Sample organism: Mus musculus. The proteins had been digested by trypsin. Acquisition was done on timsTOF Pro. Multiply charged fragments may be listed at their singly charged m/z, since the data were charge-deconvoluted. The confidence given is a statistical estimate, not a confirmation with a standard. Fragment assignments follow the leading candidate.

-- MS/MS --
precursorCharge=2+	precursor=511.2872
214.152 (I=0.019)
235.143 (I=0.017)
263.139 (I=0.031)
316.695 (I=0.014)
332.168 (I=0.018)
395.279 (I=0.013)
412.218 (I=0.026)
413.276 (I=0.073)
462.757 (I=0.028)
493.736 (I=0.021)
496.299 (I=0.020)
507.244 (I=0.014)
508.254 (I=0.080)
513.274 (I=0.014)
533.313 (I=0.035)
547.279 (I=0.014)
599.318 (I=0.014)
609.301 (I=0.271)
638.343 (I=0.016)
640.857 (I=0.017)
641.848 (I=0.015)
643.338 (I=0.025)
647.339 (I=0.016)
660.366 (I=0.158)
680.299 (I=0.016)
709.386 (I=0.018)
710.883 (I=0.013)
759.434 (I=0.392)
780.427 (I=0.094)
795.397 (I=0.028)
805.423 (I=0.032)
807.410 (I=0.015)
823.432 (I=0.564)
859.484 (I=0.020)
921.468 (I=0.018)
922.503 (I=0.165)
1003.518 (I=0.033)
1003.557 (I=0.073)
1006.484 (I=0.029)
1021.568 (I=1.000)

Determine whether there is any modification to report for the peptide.
Yes. To be listed: hydroxyisobutyrylation on K3.

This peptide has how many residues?
The peptide is 8 residues long.

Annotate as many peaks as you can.
y4 = 508.254, y5 = 609.301, y6 = 823.432, y6^2 = 412.218, y7 = 922.503, b3 = 413.276, y6-H2O = 805.423, p = 1021.568

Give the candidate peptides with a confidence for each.
VVK[+86.0368]TMTTR (strong, 90%)